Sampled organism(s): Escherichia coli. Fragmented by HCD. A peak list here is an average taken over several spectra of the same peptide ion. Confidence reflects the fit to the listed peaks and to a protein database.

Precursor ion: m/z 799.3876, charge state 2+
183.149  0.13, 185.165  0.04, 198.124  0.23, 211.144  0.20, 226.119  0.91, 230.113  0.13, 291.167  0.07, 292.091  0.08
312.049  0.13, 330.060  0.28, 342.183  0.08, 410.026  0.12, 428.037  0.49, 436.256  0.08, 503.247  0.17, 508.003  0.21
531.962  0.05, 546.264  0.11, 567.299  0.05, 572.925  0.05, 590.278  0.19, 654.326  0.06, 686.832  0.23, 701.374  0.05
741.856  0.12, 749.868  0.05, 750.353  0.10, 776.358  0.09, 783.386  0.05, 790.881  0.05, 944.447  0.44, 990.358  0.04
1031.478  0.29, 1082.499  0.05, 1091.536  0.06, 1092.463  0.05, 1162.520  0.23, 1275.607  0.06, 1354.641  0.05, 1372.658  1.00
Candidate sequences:
1) PQPLMSPAWSPDGSK | secure
Theoretical neutral mass: 1596.7606 Da
Backbone bonds with an ion: 9 of 14
From protein: Tol-Pal system protein TolB (tolB, P0A855)
Species: Escherichia coli
Order taken from the database: P1-Q2, P7-A8, P11-D12, G13-K15
Ion assignments:
1372.658,y13
226.119,b2
944.447,y9
1031.478,y10
1162.520,y11
198.124,a2
686.832,y13++
211.144,int. PL
590.278,y6
503.247,y5
183.149,int. PL-CO
741.856,y14-H2O++
776.358,y7
342.183,int. PLM
436.256,b4
291.167,y3
1275.607,y12
654.326,b6
790.881,precursor-NH3++
1354.641,y13-H2O
567.299,b5